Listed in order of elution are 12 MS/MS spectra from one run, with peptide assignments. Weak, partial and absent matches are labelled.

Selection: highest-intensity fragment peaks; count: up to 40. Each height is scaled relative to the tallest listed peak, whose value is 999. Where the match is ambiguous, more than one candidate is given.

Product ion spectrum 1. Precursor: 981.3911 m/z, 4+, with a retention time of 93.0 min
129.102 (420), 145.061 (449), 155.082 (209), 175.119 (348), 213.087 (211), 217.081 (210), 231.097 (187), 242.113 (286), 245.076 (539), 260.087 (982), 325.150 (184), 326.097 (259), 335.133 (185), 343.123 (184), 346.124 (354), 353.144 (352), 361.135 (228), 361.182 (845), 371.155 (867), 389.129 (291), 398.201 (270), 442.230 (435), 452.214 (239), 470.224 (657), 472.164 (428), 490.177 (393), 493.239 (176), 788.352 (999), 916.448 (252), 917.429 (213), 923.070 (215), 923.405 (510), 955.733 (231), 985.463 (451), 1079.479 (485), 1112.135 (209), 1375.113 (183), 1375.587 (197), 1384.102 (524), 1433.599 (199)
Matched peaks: 788.352 -> y8, 260.087 -> b3, 361.182 -> y3, 985.463 -> y10-H3PO4, 145.061 -> b2, 472.164 -> b5-H2O, 490.177 -> b5, 346.124 -> int. DET, 175.119 -> y1, 389.129 -> b4, 398.201 -> int. PGDK, 916.448 -> y9, 361.135 -> a4, 493.239 -> y10-H3PO4++
Potential peptides:
1. SGDETPGS(+79.97)EVPGDKAAEEQGDDQDSEKS(+79.97)KPAGSDGER selected as M+1, probability 50%
2. SGDETPGSEVPGDKAAEEQGDDQDS(+79.97)EKS(+79.97)KPAGSDGER selected as M+1, probability 30%
The fragments leave the site open.

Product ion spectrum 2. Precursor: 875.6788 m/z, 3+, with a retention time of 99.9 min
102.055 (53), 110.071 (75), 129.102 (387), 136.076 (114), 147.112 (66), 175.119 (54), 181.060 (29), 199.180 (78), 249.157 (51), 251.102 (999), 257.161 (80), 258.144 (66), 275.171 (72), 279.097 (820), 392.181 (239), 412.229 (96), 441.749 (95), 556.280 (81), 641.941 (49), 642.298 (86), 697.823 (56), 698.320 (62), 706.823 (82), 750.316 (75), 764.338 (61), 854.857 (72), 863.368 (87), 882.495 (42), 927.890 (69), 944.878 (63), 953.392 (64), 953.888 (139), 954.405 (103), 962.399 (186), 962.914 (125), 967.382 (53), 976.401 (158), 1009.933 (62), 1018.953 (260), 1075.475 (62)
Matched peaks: 251.102 -> a2, 279.097 -> b2, 129.102 -> y1-H2O, 392.181 -> b3, 136.076 -> imm(Y), 412.229 -> y3, 441.749 -> y7++, 863.368 -> y15-H3PO4++, 642.298 -> y11++, 706.823 -> y12++, 556.280 -> y9++, 257.161 -> y2-H2O, 110.071 -> imm(H), 275.171 -> y2, 927.890 -> y16-H3PO4++, 147.112 -> y1, 258.144 -> y2-NH3, 698.320 -> y12-NH3++, 764.338 -> y13++, 697.823 -> y12-H2O++, 102.055 -> imm(E), 882.495 -> y7
Potential peptides:
1. DYLLS(+79.97)ES(+79.97)EDEGDNDGERKHQK selected as M+1, probability 99%
Monoisotopic mass: 2623.0113 Da
Explained intensity: 69%
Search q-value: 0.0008

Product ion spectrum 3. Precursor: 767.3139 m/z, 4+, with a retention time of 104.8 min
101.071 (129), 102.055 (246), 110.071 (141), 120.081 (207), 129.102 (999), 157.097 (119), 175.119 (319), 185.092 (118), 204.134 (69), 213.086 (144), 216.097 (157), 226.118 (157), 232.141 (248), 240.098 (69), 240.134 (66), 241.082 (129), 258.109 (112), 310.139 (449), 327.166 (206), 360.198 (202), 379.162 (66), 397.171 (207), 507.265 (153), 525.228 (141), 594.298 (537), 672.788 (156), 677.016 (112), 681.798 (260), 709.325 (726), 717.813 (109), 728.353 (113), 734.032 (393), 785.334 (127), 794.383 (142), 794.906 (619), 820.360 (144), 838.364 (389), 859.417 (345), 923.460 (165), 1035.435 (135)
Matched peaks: 709.325 -> y6, 594.298 -> y5, 310.139 -> int. PPD, 838.364 -> y7, 175.119 -> y1, 681.798 -> y12++, 232.141 -> y2, 102.055 -> imm(E), 397.171 -> int. PPDS, 120.081 -> imm(F), 360.198 -> y3, 226.118 -> b2-NH3, 672.788 -> y12-H2O++, 507.265 -> y4, 820.360 -> y7-H2O, 525.228 -> int. PPDSQ, 1035.435 -> b11, 101.071 -> imm(Q)
Potential peptides:
1. NKGTSDSSSGNVSEGES(+79.97)PPDSQEDSFQGR selected as M+1, probability 60%
2. NKGTSDSSSGNVS(+79.97)EGESPPDSQEDSFQGR selected as M+1, probability 20%
The fragments leave the site open.

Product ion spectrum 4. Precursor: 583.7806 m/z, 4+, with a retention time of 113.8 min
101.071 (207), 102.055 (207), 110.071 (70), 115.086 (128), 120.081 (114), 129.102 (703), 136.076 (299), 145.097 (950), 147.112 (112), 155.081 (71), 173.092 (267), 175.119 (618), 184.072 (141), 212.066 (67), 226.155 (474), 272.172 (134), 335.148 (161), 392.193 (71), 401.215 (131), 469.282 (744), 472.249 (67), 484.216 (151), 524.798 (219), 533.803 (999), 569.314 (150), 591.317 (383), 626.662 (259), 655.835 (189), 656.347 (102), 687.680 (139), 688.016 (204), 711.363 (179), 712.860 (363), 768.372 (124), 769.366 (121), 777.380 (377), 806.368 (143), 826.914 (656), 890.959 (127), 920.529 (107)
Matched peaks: 533.803 -> y9++, 145.097 -> a2, 469.282 -> y8++, 826.914 -> y14++, 175.119 -> y1, 226.155 -> int. PK, 591.317 -> y10++, 777.380 -> y13++, 712.860 -> y12++, 173.092 -> b2, 626.662 -> y16+++, 524.798 -> y9-H2O++, 102.055 -> imm(E), 655.835 -> y11++, 401.215 -> y3, 890.959 -> y15++, 768.372 -> y13-H2O++, 920.529 -> y8-NH3, 155.081 -> b2-H2O, 472.249 -> y4
Potential peptides:
1. TAS(+79.97)NPKVENEDEPVRLAPER selected as M+1, probability 95%
Monoisotopic mass: 2330.0904 Da
Explained intensity: 68%
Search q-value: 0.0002

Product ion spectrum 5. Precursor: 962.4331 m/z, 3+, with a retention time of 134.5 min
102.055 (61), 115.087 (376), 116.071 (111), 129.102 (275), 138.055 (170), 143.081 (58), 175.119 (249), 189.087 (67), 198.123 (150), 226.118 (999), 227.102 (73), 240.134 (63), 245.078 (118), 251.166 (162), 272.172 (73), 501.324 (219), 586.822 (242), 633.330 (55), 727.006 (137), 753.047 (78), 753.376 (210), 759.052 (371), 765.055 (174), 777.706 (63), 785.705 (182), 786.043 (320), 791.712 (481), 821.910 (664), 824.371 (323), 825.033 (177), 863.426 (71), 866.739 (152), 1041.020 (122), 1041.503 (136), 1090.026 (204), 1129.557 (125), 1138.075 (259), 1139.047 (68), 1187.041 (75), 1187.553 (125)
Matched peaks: 821.910 -> y15++, 175.119 -> y1, 586.822 -> y10++, 501.324 -> y4, 251.166 -> y4++, 863.426 -> y16-H3PO4++, 189.087 -> b2, 102.055 -> imm(E)
Potential peptides:
1. STPQPPS(+79.97)GKTT(+79.97)PNSGDVQVTEDAVRR selected as M+1, probability 55%
2. STPQPPSGKT(+79.97)T(+79.97)PNSGDVQVTEDAVRR selected as M+1, probability 20%
3. ST(+79.97)PQPPSGKTT(+79.97)PNSGDVQVTEDAVRR selected as M+1, probability 10%
The fragments leave the site open.

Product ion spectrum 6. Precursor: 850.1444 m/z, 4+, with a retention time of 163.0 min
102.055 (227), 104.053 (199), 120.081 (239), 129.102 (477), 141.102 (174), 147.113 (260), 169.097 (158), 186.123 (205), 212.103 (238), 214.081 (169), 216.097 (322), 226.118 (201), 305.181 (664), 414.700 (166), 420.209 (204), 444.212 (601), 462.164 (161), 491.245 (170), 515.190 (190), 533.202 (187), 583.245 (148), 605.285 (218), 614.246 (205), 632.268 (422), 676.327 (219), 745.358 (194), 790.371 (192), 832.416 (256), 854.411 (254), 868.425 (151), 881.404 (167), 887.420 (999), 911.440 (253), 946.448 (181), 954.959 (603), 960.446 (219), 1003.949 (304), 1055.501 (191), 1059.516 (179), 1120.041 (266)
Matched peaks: 887.420 -> y9, 305.181 -> y3, 954.959 -> y21-H3PO4++, 444.212 -> y9++, 129.102 -> y1-H2O, 632.268 -> b7, 216.097 -> int. TN, 1003.949 -> y21++, 1120.041 -> y25-H3PO4++, 147.113 -> y1, 832.416 -> y18-H3PO4++, 911.440 -> y20-H3PO4++, 212.103 -> int. PN, 960.446 -> b10, 676.327 -> y7, 605.285 -> y6, 420.209 -> y4, 104.053 -> imm(M), 745.358 -> b8, 790.371 -> y8, 1055.501 -> y11, 515.190 -> b6-H2O, 533.202 -> b6, 1059.516 -> b11, 141.102 -> int. PA-CO, 491.245 -> y5, 881.404 -> y18++, 462.164 -> b5, 169.097 -> int. PA, 583.245 -> int. PNANAD
Potential peptides:
1. MGGTDAVITNVSGSVSSAGRPASAS(+79.97)PAPNANADGTK selected as M+2, probability 75%
2. MGGTDAVITNVSGSVSSAGRPAS(+79.97)ASPAPNANADGTK selected as M+2, probability 20%
The fragments leave the site open.

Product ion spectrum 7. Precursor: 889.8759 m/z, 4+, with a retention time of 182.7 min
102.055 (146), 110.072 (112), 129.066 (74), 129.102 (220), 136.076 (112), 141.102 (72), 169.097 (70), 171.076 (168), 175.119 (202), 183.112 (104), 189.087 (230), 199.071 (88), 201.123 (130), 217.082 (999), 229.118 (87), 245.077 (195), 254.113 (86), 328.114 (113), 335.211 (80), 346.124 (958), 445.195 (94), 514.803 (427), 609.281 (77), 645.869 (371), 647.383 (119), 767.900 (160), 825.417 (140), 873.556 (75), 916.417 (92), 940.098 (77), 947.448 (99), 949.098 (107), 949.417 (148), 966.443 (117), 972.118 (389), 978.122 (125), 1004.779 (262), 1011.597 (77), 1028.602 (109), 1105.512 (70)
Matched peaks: 217.082 -> b2, 346.124 -> b3, 514.803 -> y8++, 645.869 -> y10++, 189.087 -> a2, 175.119 -> y1, 245.077 -> int. DE, 767.900 -> y12++, 102.055 -> imm(E), 825.417 -> y13++, 201.123 -> int. EV-CO, 328.114 -> b3-H2O, 136.076 -> imm(Y), 1028.602 -> y8, 947.448 -> y15++, 445.195 -> b4, 199.071 -> b2-H2O, 229.118 -> int. EV, 335.211 -> y5++, 129.066 -> int. AG, 141.102 -> int. PA-CO, 169.097 -> int. PA
Potential peptides:
1. TDEVPAGGS(+79.97)RS(+79.97)EAEDEDDEDYVPYVPLRQR selected as M+2, probability 90%
Monoisotopic mass: 3553.4560 Da
Explained intensity: 67%
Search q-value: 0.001

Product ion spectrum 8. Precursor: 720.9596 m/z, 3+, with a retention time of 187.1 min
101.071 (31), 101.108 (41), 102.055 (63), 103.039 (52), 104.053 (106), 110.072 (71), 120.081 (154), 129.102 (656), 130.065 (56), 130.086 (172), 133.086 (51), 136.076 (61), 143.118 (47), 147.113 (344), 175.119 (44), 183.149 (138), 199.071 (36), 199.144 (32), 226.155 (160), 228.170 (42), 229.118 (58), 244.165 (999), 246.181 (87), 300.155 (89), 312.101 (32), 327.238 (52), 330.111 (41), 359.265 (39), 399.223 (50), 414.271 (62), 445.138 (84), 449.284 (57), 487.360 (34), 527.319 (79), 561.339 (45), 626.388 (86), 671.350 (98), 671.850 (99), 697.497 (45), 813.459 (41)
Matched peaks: 244.165 -> y2, 129.102 -> y1-H2O, 147.113 -> y1, 130.086 -> y1-NH3, 226.155 -> y2-H2O, 120.081 -> imm(F), 300.155 -> int. VEA, 626.388 -> b6, 527.319 -> b5, 102.055 -> imm(E), 414.271 -> y4, 229.118 -> int. VE, 327.238 -> b3, 399.223 -> int. VVEA, 561.339 -> y5, 228.170 -> b2, 101.108 -> a1, 199.144 -> int. VV
Potential peptides:
1. KVVEAVNS(+79.97)DS(+79.97)DS(+79.97)EFGIPK, probability 85%
Monoisotopic mass: 2159.8466 Da
Explained intensity: 70%
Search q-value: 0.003

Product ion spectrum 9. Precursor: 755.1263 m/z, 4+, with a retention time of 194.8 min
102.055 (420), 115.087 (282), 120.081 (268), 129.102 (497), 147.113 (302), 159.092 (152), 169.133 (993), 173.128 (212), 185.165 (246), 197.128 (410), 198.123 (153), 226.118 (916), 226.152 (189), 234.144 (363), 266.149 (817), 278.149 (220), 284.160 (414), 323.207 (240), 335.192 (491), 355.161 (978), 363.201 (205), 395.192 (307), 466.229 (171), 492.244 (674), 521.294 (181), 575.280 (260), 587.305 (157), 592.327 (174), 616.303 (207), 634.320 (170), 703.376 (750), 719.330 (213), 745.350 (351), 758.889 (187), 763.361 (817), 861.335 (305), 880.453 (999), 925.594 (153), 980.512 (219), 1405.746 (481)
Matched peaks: 880.453 -> y16++, 355.161 -> int. PQE, 266.149 -> int. PPA, 763.361 -> b8-H3PO4, 703.376 -> y13++, 492.244 -> int. PPPAE, 129.102 -> y1-H2O, 335.192 -> y3, 1405.746 -> y13, 102.055 -> imm(E), 284.160 -> int. PVS, 234.144 -> y2, 395.192 -> int. PPAE, 861.335 -> b8, 147.113 -> y1, 120.081 -> imm(F), 323.207 -> int. PPK, 980.512 -> y18++, 363.201 -> int. PPPA, 758.889 -> y14-H2O++, 521.294 -> y5, 592.327 -> y6, 466.229 -> b5-H3PO4, 634.320 -> b7-H3PO4, 587.305 -> y16+++
Potential peptides:
1. STT(+79.97)PPPAEPVSLPQEPPKAFSWASVTSK selected as M+1, probability 45%
2. S(+79.97)TTPPPAEPVSLPQEPPKAFSWASVTSK selected as M+1, probability 30%
3. ST(+79.97)TPPPAEPVSLPQEPPKAFSWASVTSK selected as M+1, probability 15%
The fragments leave the site open.

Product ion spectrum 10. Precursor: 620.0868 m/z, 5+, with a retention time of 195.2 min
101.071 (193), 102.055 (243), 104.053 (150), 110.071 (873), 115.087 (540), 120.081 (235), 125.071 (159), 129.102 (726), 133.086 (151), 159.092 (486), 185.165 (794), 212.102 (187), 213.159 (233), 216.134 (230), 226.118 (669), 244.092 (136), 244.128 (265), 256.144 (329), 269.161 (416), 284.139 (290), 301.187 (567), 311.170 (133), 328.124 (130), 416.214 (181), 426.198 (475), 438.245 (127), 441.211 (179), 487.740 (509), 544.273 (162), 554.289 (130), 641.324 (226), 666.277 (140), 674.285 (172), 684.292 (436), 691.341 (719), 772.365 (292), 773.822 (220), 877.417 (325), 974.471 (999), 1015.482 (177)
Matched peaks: 974.471 -> y8, 129.102 -> y1-H2O, 691.341 -> y6, 226.118 -> int. VSG-H2O, 301.187 -> y3, 487.740 -> y8++, 159.092 -> imm(W), 426.198 -> int. PNVD, 684.292 -> b8-H3PO4, 877.417 -> y7, 244.128 -> int. VSG, 102.055 -> imm(E), 120.081 -> imm(F), 101.071 -> imm(Q), 416.214 -> y4, 441.211 -> b5-H3PO4, 544.273 -> y5, 104.053 -> imm(M), 244.092 -> int. GGE, 311.170 -> int. PNV, 328.124 -> b4-H3PO4
Potential peptides:
1. S(+79.97)NSGLGGEVSGVMSKPNVDPQPWFQDGPK selected as M+2, probability 70%
2. SNS(+79.97)GLGGEVSGVMSKPNVDPQPWFQDGPK selected as M+2, probability 15%
The fragments leave the site open.

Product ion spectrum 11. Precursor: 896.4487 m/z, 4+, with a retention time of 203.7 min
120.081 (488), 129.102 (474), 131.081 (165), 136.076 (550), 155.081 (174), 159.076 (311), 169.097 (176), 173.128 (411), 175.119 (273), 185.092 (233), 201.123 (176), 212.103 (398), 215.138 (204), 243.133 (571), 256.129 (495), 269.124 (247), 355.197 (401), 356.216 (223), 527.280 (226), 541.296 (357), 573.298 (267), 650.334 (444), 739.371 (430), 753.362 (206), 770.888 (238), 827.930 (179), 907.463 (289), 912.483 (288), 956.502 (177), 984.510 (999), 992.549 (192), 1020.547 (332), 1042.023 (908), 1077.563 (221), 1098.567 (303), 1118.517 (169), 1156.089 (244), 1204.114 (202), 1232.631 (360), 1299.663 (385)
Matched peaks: 984.510 -> y17++, 1042.023 -> y18++, 136.076 -> imm(Y), 120.081 -> imm(F), 739.371 -> b7-H3PO4, 173.128 -> a2, 212.103 -> int. PN, 1232.631 -> y22++, 1020.547 -> b10-H3PO4, 1098.567 -> y19++, 907.463 -> b9-H3PO4, 912.483 -> y15++, 175.119 -> y1, 573.298 -> b5, 269.124 -> int. GPN, 770.888 -> y12++, 1077.563 -> b11-H3PO4, 1204.114 -> y21++, 169.097 -> int. PA, 201.123 -> b2, 155.081 -> int. GP, 1118.517 -> b10
Potential peptides:
1. SISREPS(+79.97)PALGPNLDGSGLLPRPIFYC(+57.02)SFPTR selected as M+1, probability 90%
Monoisotopic mass: 3580.7538 Da
Explained intensity: 59%
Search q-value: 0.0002

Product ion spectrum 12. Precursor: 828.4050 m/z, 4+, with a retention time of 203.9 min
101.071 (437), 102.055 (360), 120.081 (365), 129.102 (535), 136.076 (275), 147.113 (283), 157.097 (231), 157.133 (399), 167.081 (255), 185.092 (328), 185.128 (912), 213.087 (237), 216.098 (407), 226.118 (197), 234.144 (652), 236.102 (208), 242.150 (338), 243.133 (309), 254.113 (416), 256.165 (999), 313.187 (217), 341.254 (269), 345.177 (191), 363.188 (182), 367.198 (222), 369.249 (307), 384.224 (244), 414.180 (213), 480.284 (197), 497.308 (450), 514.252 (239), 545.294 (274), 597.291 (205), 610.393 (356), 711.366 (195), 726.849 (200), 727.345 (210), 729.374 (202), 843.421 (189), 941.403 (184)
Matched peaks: 256.165 -> b3, 185.128 -> b2, 234.144 -> y2, 129.102 -> y1-H2O, 497.308 -> b5, 101.071 -> imm(Q), 216.098 -> int. SQ, 157.133 -> a2, 102.055 -> imm(E), 610.393 -> b6, 242.150 -> int. LQ, 185.092 -> int. PS, 243.133 -> int. LE, 369.249 -> b4, 147.113 -> y1, 545.294 -> y5-H3PO4, 341.254 -> a4, 167.081 -> int. PS-H2O, 384.224 -> int. AALQ, 514.252 -> int. PSSLE, 157.097 -> int. PS-CO, 313.187 -> int. ALQ, 414.180 -> y7++, 729.374 -> y7-H3PO4, 480.284 -> b5-NH3, 345.177 -> y3-H2O, 843.421 -> y9-H3PO4, 941.403 -> y9, 363.188 -> y3
Potential peptides:
1. LAALQLMQQNASQLETPSSLENGGPSS(+79.97)LESK selected as M+2, probability 65%
2. LAALQLMQQNASQLETPSSLENGGPS(+79.97)SLESK selected as M+2, probability 15%
The fragments leave the site open.

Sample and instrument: Organism of origin: Homo sapiens. Recorded for this sample: health: multiple myeloma; strain: AMO-1; extract: phosphopeptide enrichment (Fe3+-IMAC). Proteolysis: trypsin. Fragment spectra were generated by HCD and measured on Q Exactive Plus.